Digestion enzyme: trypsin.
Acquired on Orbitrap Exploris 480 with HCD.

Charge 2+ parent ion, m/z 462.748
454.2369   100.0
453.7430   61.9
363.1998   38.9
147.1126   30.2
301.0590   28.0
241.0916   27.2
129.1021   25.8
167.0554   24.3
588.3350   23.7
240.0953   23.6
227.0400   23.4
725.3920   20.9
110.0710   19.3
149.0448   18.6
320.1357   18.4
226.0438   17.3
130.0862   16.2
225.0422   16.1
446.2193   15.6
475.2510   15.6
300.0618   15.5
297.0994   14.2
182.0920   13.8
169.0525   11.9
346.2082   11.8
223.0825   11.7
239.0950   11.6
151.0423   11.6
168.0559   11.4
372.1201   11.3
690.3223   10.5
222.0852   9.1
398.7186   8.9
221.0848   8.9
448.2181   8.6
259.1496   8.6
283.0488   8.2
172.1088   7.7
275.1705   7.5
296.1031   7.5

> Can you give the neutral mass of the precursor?
923.481 Da, where the mass equals 2 times (m/z − 1.00728).

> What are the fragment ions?
immonium H at 110.07, y1-18 at 129.10, y1-17 at 130.09, y1 at 147.11, a2 at 172.11, b2-18 at 182.09, y3 at 275.17, b3-17 at 320.14, y4 at 346.21, y7^2+ at 363.20, y8^2+ at 398.72, precursor-18^2+ at 453.74, precursor-17^2+ at 454.24, y5 at 475.25, y6 at 588.34, b7-17 at 690.32, y7 at 725.39

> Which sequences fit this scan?
QAHIEAGAK [confident, 99%]